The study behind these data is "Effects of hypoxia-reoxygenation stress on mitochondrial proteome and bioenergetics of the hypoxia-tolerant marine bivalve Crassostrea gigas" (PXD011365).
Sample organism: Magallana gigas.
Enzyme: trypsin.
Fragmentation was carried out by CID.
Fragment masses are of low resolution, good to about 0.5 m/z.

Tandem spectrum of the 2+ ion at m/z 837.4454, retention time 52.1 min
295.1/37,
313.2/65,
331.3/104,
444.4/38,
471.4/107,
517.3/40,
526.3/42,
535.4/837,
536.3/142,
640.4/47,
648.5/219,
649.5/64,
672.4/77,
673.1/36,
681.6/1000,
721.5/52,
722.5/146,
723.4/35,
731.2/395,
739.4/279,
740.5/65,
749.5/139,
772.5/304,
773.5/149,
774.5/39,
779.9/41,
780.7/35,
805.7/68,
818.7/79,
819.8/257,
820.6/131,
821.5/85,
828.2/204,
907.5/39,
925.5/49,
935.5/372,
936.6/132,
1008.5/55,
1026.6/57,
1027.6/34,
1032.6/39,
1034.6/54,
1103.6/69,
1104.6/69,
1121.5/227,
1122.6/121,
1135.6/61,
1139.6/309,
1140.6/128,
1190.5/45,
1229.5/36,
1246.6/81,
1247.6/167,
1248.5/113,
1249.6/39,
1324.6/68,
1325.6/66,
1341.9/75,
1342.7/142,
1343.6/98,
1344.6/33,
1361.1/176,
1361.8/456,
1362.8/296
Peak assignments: 535.4 -> y(5), 648.5 -> y(6) +L, 749.5 -> y(7) +T, 935.5 -> y(9) +VS, 1034.6 -> y(10) +V, 1135.6 -> y(11) +T, 1361.8 -> y(13) +PE, 681.6 -> y(13)++, 731.2 -> y(14)++ +V, 313.2 -> b(3) +VNV, 640.4 -> b(6) +PET, 739.4 -> b(7) +V, 925.5 -> b(9) +VS, 1026.6 -> b(10) +T, 1139.6 -> b(11) +L, 517.3 -> y(5)-H2O, 1246.6 -> y(12)-H2O, 1247.6 -> y(12)-NH3, 295.1 -> b(3)-H2O, 721.5 -> b(7)-H2O, 722.5 -> b(7)-NH3, 907.5 -> b(9)-H2O, 1008.5 -> b(10)-H2O, 1121.5 -> b(11)-H2O, 536.3 -> y(5) isotope, 649.5 -> y(6) isotope, 723.4 -> b(7)-NH3 isotope, 740.5 -> b(7) isotope, 936.6 -> y(9) isotope, 1027.6 -> b(10) isotope, 1122.6 -> b(11)-H2O isotope, 1140.6 -> b(11) isotope, 1248.5 -> y(12)-NH3 isotope
Best hit: VNVPETVVSTLPSGM(+15.99)K (0.99)
Elemental formula: C72H124N18O25S
Calculated mass: 1672.8706 Da
Backbone bonds with an ion: 8 of 15
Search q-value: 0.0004
Neutral mass: 1672.876 Da